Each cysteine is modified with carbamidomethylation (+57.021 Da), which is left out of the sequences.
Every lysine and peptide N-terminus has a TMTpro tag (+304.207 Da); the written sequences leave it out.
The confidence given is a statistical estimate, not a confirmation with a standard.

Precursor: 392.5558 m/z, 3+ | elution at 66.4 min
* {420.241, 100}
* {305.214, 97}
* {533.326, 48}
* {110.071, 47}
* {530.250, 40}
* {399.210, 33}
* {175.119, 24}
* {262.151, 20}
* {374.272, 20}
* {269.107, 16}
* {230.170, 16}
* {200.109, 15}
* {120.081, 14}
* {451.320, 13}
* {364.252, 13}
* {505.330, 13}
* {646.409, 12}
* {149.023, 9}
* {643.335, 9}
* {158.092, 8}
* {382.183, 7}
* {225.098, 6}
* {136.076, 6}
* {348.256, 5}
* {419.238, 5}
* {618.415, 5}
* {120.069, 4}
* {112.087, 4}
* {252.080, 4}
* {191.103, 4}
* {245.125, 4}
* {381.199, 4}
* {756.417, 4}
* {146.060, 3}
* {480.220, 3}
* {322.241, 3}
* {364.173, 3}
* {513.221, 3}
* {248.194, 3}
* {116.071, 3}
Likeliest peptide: DLLMHSR
Assignment confidence: secure
Chemical formula: C44[13C]7H87N13[15N]2O14S | Precursor error: +0.2 ppm | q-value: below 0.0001 | Source protein: Vacuolar protein sorting-associated protein 11 homolog (VPS11, Q9H270) | Organism: Homo sapiens | Observed mass: 1174.646 Da
Labelled peaks: 110.071: imm(H), 112.087: imm(R-NH3), 158.092: y1-NH3, 175.119: y1, 191.103: y3-H2O²⁺, 200.109: y3²⁺, 225.098: int(HS), 245.125: y2-NH3, 262.151: y2, 269.107: int(MH), 305.214: cleaved tag, 381.199: y3-H2O, 382.183: y3-NH3, 399.210: y3, 420.241: b1, 505.330: a2, 513.221: y4-NH3, 530.250: y4, 533.326: b2, 618.415: a3, 643.335: y5, 646.409: b3, 756.417: y6

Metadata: The specimen is from Homo sapiens. Peptides were generated by digestion with trypsin. Fragmentation by HCD; spectra measured on Orbitrap Exploris 480.